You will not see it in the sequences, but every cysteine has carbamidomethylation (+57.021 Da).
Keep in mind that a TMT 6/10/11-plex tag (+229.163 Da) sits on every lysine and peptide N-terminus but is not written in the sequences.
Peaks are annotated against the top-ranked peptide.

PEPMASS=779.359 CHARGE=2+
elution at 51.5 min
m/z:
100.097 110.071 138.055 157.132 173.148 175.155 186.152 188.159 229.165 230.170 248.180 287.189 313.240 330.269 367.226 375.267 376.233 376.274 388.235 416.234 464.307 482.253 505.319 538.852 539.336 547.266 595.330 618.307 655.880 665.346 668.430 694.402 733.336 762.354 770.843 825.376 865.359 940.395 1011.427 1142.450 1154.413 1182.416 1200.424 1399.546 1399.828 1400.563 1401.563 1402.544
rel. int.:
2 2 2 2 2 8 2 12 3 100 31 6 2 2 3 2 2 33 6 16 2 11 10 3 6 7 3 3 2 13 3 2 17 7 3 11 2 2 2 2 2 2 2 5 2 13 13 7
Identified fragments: whole tag 230.170, b1 287.189, y1 376.274, a2 388.235, b2 416.234, y2 505.319, b3 547.266, b4 618.307, y3 665.346, b5 733.336, p-NH3++ 770.843, y4 825.376, y5 940.395, y6 1011.427
Candidate: GEMADCCEK [99%]
Mods: only the fixed ones; Formula: C56[13C]8H106N14[15N]2O22S3; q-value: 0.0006; Source protein: Albumin (ALB, P49064); Position in protein: 109-117; Organism: Felis catus; Neutral mass: 1556.703 Da; Peptide ends: one end was not made by the enzyme; Order not fixed by the main ion series: none

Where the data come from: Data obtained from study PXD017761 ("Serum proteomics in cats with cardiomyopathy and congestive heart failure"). Species sampled: Felis catus. The study looks for serum protein biomarkers of feline primary cardiomyopathy with congestive heart failure. Serum from cats with cardiomyopathy and congestive heart failure, cats with asymptomatic cardiomyopathy and healthy cats was compared by TMT-based quantitative proteomics. Each run is a TMT sixplex pool of five samples plus a pooled internal standard. Serum proteins reduced (DTT), alkylated (IAA), acetone-precipitated, trypsin-digested, TMT sixplex labelled with pooled internal standard (126); nanoLC C18 120 min gradient on Q Exactive Plus, positive DDA Top8, HCD. Recorded for this sample: material: serum. The protease here was trypsin.